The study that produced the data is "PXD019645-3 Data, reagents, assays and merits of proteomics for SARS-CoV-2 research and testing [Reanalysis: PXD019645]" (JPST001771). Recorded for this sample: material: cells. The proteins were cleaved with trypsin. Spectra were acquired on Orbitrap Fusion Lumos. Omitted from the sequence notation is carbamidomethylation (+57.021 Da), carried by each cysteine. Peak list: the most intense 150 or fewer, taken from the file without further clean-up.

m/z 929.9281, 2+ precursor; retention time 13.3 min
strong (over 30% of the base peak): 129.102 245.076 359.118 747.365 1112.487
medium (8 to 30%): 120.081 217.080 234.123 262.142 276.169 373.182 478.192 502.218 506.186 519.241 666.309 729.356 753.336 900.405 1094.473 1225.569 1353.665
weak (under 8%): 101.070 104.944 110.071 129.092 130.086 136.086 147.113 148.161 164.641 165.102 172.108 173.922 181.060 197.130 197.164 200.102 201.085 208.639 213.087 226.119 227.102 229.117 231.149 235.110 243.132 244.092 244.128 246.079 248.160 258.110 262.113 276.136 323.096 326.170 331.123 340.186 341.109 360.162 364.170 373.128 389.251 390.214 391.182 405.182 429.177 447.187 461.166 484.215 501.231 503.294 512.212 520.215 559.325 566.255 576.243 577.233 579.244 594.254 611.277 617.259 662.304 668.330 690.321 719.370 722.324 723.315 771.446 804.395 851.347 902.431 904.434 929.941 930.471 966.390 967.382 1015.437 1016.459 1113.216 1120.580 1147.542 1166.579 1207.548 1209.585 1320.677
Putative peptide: DENFKLPDFSFQEDK 99%
Modifications: none; Calculated monoisotopic mass: 1857.8421 Da; Error: -0.2 ppm; Cleavages seen: 13 of 14; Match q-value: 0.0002; Measured neutral mass: 1857.842 Da; Order not shown by the fragments: D1-E2
Peak assignments:
m/z 147.113: y1 +K
m/z 262.142: y2 +D
m/z 391.182: y3 +E
m/z 519.241: y4 +Q
m/z 666.309: y5 +F
m/z 753.336: y6 +S
m/z 900.405: y7 +F
m/z 1015.437: y8 +D
m/z 1112.487: y9 +P
m/z 1225.569: y10 +L
m/z 1353.665: y11 +K
m/z 245.076: b2 +DE
m/z 359.118: b3 +N
m/z 506.186: b4 +F
m/z 747.365: b6 +KL
m/z 129.102: y1-H2O
m/z 130.086: y1-NH3
m/z 244.128: y2-H2O
m/z 501.231: y4-H2O
m/z 502.218: y4-NH3
m/z 1094.473: y9-H2O
m/z 668.330: y11-H2O++
m/z 341.109: b3-H2O
m/z 617.259: b5-NH3
m/z 729.356: b6-H2O
m/z 217.080: a2
m/z 331.123: a3
m/z 478.192: a4
m/z 719.370: a6
m/z 213.087: internal PD
m/z 244.092: internal EN
m/z 258.110: internal QE
m/z 276.136: internal FQ
m/z 276.169: internal FK
m/z 326.170: internal LPD
m/z 389.251: internal FKL
m/z 390.214: internal NFK
m/z 447.187: internal PDFS
m/z 503.294: internal NFKL
m/z 594.254: internal PDFSF
m/z 101.070: Q immonium
m/z 120.081: F immonium
m/z 246.079: b2 isotope